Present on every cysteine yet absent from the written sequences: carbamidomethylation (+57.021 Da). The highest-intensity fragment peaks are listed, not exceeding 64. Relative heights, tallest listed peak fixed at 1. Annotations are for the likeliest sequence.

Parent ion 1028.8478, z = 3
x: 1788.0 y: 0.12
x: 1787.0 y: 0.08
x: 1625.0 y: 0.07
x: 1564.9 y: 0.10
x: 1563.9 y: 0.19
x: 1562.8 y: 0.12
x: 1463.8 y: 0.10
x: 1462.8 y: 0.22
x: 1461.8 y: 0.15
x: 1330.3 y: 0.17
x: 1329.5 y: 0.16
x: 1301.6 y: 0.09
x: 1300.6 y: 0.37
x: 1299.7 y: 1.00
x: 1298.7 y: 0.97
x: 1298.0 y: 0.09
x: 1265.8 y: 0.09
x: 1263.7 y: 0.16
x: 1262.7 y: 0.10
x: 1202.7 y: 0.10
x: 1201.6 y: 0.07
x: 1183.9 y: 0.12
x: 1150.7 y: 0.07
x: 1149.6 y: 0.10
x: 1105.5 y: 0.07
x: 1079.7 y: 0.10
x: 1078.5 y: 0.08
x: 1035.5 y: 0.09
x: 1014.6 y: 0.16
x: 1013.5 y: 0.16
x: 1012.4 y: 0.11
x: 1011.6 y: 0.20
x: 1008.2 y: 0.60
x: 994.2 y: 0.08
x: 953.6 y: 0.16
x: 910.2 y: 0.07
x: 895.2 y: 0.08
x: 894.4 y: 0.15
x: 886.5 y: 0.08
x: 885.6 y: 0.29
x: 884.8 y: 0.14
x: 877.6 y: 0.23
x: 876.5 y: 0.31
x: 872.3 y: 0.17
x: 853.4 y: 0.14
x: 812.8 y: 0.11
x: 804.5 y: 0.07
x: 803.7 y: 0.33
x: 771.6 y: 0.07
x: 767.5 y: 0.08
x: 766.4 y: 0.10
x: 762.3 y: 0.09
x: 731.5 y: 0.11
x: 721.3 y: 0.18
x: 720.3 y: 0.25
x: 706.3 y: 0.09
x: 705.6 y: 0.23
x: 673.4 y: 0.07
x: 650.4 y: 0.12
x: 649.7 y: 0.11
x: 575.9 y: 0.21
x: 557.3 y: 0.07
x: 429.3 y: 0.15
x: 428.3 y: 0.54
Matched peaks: 428.3 -> y4, 557.3 -> y5, 720.3 -> y6, 876.5 -> y8, 1013.5 -> y9, 1201.6 -> y11, 1298.7 -> y12, 1461.8 -> y13, 731.5 -> y13^2, 1562.8 -> y14, 766.4 -> b6, 894.4 -> b7, 1078.5 -> b9, 1149.6 -> b10, 1262.7 -> b11, 705.6 -> b12^2, 762.3 -> b13^2, 1787.0 -> b15, 1105.5 -> b19^2, 1329.5 -> b23^2, 429.3 -> y4+i, 895.2 -> b7+i, 1150.7 -> b10+i
Sequence: IDEHRDQLAAIM(+15.99)ITYPSTHGVYEPGVR
P(correct): 99%
Calculated monoisotopic mass: 3083.5135 Da; Mass error: +2.6 ppm; Intensity explained: 37%; Measured neutral mass: 3083.522 Da; Stretches of unproven order: I1-D6, L8-A9, S17-T18, G20-V21, P24-R27

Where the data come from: Sample organism: Cutibacterium granulosum DSM 20700. Digest: trypsin. Which instrument and fragmentation? Orbitrap Fusion Lumos and CID. Fragments were measured at unit resolution, so match them within 0.5 m/z.